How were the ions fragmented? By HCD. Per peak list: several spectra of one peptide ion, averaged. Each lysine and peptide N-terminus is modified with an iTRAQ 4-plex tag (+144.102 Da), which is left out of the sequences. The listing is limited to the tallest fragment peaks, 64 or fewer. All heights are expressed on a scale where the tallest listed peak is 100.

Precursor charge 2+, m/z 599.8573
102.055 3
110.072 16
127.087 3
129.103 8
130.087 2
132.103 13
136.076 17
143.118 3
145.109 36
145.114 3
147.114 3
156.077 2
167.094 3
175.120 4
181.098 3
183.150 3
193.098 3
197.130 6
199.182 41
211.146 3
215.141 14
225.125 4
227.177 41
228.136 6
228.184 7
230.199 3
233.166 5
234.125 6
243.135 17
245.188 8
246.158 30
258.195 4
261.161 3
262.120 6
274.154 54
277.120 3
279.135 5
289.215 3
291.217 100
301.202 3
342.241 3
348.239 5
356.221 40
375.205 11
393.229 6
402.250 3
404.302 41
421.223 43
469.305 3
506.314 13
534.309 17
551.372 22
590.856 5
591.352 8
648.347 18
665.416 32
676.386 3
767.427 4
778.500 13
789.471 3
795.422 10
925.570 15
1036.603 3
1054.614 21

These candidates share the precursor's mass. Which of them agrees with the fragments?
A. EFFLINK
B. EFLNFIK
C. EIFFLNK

B fits best. Matched b and y ions per candidate: 5 for A, 11 for B and 5 for C.

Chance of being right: 0.99
Peak annotations:
| m/z | ion |
|---|---|
| 291.22 | y1 |
| 404.30 | y2 |
| 551.37 | y3 |
| 665.42 | y4 |
| 778.50 | y5 |
| 925.57 | y6 |
| 274.15 | b1 |
| 421.22 | b2 |
| 534.31 | b3 |
| 648.35 | b4 |
| 795.42 | b5 |
| 246.16 | a1 |
| 393.23 | a2 |
| 506.31 | a3 |
| 767.43 | a5 |
| 590.86 | p-H2O(2+) |
| 591.35 | p-NH3(2+) |
| 228.14 | int(LN) |
| 233.17 | int(FL-CO) |
| 234.13 | int(NF-CO) |
| 261.16 | int(FL) |
| 262.12 | int(NF) |
| 375.21 | int(FLN) |
| 102.06 | imm E |
| 145.11 | tag ion |